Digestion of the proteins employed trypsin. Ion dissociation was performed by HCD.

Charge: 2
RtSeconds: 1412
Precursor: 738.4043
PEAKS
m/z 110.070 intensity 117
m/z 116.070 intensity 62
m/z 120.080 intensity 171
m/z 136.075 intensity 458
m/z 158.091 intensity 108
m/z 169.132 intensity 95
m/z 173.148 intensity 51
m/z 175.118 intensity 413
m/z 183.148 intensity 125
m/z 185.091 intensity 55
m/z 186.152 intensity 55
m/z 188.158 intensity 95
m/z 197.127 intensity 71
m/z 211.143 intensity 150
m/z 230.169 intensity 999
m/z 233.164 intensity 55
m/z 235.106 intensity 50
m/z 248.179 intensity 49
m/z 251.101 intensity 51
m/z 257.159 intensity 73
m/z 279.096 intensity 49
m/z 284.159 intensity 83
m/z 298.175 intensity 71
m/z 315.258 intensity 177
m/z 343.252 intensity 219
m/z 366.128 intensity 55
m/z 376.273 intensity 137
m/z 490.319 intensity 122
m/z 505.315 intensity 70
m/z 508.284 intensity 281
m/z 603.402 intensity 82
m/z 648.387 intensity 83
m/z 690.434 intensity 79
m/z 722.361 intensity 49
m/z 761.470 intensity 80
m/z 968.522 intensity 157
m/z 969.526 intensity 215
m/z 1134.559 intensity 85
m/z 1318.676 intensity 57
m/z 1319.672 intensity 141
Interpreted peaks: [(230.17, "intact tag"), (136.08, "Imm-Y"), (175.12, "y1"), (508.28, "y4"), (343.25, "b1"), (315.26, "a1"), (120.08, "Imm-F"), (968.52, "b6"), (490.32, "b2"), (158.09, "y1-NH3"), (603.40, "b3"), (690.43, "b4"), (257.16, "y2-NH3"), (366.13, "int SYD"), (251.10, "int SY"), (235.11, "int YA"), (279.10, "int YD")]
Plausible peptides: {"(+229.16)-LFLSYDYAVR": "99%"}
Elemental formula: C68[13C]4H107N14[15N]O18; Mass error: -5.6 ppm; Intensity explained: 63%; Bond coverage: 6 of 9; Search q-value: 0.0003; Precursor neutral mass: 1474.794 Da